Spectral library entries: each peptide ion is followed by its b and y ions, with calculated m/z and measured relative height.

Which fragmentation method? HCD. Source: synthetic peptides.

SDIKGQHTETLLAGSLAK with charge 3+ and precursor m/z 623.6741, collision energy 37
147.1128 99 "y1"
203.0663 51 "b2"
218.1499 100 "y2"
331.2340 29 "y3"
383.6957 29 "b7(2+)"
418.2660 20 "y4"
434.2196 23 "b8(2+)"
475.2875 65 "y5"
498.7409 26 "b9(2+)"
546.3246 80 "y6"
549.2647 41 "b10(2+)"
605.8068 23 "b11(2+)"
620.8484 9 "y12(2+)"
629.3253 25 "b6"
659.4086 84 "y7"
662.3488 19 "b12(2+)"
697.8674 9 "b13(2+)"
713.3884 22 "y14(2+)"
726.3781 10 "b14(2+)"
766.3842 26 "b7"
772.4927 20 "y8"
777.4359 20 "y15(2+)"
873.5404 41 "y9"
1002.5830 22 "y10"
1103.6306 20 "y11"

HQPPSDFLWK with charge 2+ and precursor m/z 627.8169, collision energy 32
147.1128 7 "y1"
266.1248 66 "b2"
333.1921 10 "y2"
446.2762 2 "y3"
446.7318 4 "y7(2+)"
495.2582 4 "y8(2+)"
593.3446 8 "y4"
662.2892 2 "b6"
708.3715 1 "y5"
795.4036 4 "y6"
809.3577 4 "b7"
892.4564 13 "y7"
922.4418 6 "b8"
989.5091 100 "y8"
1108.5210 1 "b9"

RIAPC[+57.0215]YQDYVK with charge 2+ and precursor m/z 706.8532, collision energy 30
147.1128 43 "y1"
246.1812 23 "y2"
270.1924 4 "b2"
341.2296 30 "b3"
381.1918 3 "b6(2+)"
409.2445 23 "y3"
445.2211 3 "b7(2+)"
502.7346 19 "b8(2+)"
524.2715 8 "y4"
584.2662 7 "b9(2+)"
598.3130 15 "b5"
633.8004 2 "b10(2+)"
652.3301 1 "y5"
761.3763 16 "b6"
815.3934 3 "y6"
889.4349 12 "b7"
1004.4619 100 "b8"
1072.4768 7 "y8"
1143.5139 2 "y9"
1167.5251 50 "b9"
1256.5980 2 "y10"
1266.5936 34 "b10"

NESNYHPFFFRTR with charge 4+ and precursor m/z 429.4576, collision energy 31
175.1190 6 "y1"
244.0928 2 "b2"
276.1666 1 "y2"
290.1717 1 "y4(2+)"
324.1801 15 "y7(3+)"
363.7059 6 "y5(2+)"
369.8664 6 "y8(3+)"
424.2209 4 "y9(3+)"
437.2401 13 "y6(2+)"
462.2352 4 "y10(3+)"
485.7665 100 "y7(2+)"
491.2458 7 "y11(3+)"
554.2960 17 "y8(2+)"
635.8276 7 "y9(2+)"
692.8491 3 "y10(2+)"
726.4045 1 "y5"
970.5258 2 "y7"

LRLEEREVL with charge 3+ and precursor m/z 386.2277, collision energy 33
132.1019 27 "y1"
270.1924 12 "b2"
383.2765 4 "b3"
399.2350 76 "b6(2+)"
463.7563 100 "b7(2+)"
512.3191 12 "b4"
513.2905 10 "b8(2+)"
516.3140 3 "y4"
522.2958 4 "y8(2+)"
641.3617 8 "b5"
645.3566 3 "y5"

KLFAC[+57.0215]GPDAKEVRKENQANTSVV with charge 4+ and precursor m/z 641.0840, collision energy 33
118.0863 100 "y1"
217.1547 48 "y2"
242.1863 22 "b2"
389.2547 12 "b3"
460.2918 12 "b4"
545.2804 2 "y10(2+)"
609.3028 9 "b11(2+)"
615.3210 3 "b16(3+)"
620.3225 9 "b5"
658.0071 5 "b17(3+)"
677.3439 9 "b6"
681.6862 17 "b18(3+)"
701.3480 2 "y19(3+)"
719.7005 16 "b19(3+)"
736.8876 3 "b13(2+)"
737.3864 5 "y13(2+)"
753.3831 12 "b20(3+)"
782.3937 21 "b21(3+)"
815.4166 3 "b22(3+)"
889.4236 19 "b8"
960.4608 3 "b9"
961.4585 3 "y9"
986.5071 3 "b17(2+)"
1022.0256 7 "b18(2+)"
1079.0471 3 "b19(2+)"
1088.5558 2 "b10"

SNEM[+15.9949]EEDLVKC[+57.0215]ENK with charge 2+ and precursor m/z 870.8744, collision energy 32
147.1128 14 "y1"
202.0822 46 "b2"
261.1557 49 "y2"
331.1248 48 "b3"
390.1983 15 "y3"
478.1602 13 "b4"
550.2290 82 "y4"
607.2028 4 "b5"
678.3239 100 "y5"
705.8156 24 "y11(2+)"
770.3369 6 "y12(2+)"
777.3923 35 "y6"
827.3584 4 "y13(2+)"
851.2723 14 "b7"
890.4764 32 "y7"
964.3564 6 "b8"
1005.5034 49 "y8"
1134.5459 32 "y9"
1263.5885 39 "y10"
1410.6239 14 "y11"

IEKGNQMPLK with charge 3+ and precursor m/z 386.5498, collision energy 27
147.1128 44 "y1"
179.1284 5 "y3(2+)"
243.1339 9 "b2"
260.1969 20 "y2"
271.6503 5 "b5(2+)"
335.6796 6 "b6(2+)"
357.2496 100 "y3"
371.2289 1 "b3"
401.1998 1 "b7(2+)"
458.2577 33 "y8(2+)"
488.2901 23 "y4"
506.2682 5 "b9(2+)"
522.7789 43 "y9(2+)"
616.3487 4 "y5"
670.3519 16 "b6"
730.3916 5 "y6"
787.4131 45 "y7"
801.3923 4 "b7"
898.4451 2 "b8"

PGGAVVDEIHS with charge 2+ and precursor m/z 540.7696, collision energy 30
106.0499 2 "y1"
155.0815 39 "b2"
212.1030 39 "b3"
243.1088 88 "y2"
283.1401 100 "b4"
356.1928 21 "y3"
382.2085 63 "b5"
481.2769 20 "b6"
485.2354 16 "y4"
488.2484 34 "b10(2+)"
596.3038 15 "b7"
600.2624 33 "y5"
699.3308 60 "y6"
725.3464 23 "b8"
798.3992 35 "y7"
838.4305 22 "b9"
869.4363 9 "y8"
926.4578 28 "y9"
983.4792 61 "y10"